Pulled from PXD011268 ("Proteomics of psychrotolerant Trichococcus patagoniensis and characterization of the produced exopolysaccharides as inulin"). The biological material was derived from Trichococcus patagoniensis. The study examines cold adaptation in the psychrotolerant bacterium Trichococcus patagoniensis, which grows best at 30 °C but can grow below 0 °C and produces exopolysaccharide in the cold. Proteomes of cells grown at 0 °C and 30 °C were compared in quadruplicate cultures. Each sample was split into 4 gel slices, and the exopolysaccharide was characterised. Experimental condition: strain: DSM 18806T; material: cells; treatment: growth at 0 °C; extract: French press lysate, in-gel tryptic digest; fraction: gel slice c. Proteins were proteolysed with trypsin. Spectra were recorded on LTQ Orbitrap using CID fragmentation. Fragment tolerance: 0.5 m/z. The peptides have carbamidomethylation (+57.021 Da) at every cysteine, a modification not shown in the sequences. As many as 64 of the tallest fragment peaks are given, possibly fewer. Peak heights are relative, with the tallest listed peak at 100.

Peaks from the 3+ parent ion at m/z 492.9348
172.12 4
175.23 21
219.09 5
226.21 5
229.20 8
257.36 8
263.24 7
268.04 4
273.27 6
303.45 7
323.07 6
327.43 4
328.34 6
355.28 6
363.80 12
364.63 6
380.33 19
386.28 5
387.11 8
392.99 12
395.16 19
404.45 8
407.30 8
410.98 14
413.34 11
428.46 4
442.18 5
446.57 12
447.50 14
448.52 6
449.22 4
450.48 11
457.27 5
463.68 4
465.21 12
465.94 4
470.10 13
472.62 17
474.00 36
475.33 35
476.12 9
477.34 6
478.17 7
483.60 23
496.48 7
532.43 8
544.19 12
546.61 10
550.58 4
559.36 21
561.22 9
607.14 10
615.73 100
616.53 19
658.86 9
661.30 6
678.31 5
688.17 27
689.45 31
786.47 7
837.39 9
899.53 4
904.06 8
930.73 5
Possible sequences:
1) VFIGRDEKDLER - 99%
Formula: C64H105N19O21
Mass error: +6.3 ppm
Matched intensity: 30%
Backbone bonds with an ion: 6 of 11
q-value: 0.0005
Protein: D-aspartate ligase (C8U37_101106, A0A2T5IR18)
Residues: 177-188
Stretches of unproven order: G4-D6, E7-K8, D9-E11
Fragment matches: y10^2 at 615.73; y11^2 at 689.45; y1 at 175.23; y9^2 at 559.36; y6^2 at 395.16; y10^3 at 410.98; b2-H2O at 229.20; y4 at 532.43; a2 at 219.09